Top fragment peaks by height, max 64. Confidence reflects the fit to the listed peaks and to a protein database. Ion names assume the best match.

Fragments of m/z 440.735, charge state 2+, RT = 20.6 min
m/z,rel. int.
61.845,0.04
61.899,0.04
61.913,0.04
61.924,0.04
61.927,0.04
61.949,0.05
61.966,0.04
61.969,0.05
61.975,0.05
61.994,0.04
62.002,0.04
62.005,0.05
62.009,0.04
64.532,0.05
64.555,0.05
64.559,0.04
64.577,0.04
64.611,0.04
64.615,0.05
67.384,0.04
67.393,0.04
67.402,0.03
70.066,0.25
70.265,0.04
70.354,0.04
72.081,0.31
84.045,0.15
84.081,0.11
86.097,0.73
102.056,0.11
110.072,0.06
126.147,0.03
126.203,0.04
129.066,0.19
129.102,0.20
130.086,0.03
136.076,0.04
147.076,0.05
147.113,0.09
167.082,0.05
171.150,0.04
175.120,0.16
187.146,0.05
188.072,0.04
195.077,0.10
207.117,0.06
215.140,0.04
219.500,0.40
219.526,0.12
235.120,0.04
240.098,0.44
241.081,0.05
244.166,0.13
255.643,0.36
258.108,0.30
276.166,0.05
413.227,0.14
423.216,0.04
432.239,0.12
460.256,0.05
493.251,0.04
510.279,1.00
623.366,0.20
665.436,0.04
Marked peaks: y1 +R 175.12, y2 +T 276.17, y3 +H 413.23, y4 +P 510.28, y4(2+) 255.64, y5 +L 623.37, b2 +EQ 258.11, y4-NH3 493.25, b2-H2O 240.10, b2-NH3 241.08, a1 102.06, int(PH) 235.12, imm. P 70.07, imm. E-H2O 84.05, imm. L/I 86.10, imm. H 110.07
Plausible peptides:
- EQLPHTR, probability 99%
Modifications: none; Molecular formula: C37H61N13O12; Matched intensity: 55%; Cleavages seen: 5 of 6; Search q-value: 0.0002; Organism: Drosophila melanogaster; Neutral mass: 879.455 Da

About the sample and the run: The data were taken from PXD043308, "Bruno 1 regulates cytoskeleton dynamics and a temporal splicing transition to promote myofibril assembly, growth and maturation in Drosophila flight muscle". Species of origin: Drosophila melanogaster. Conditions of this sample: material: flight muscle. For digestion, trypsin was used. MS instrument: Q Exactive HF | fragmentation: HCD.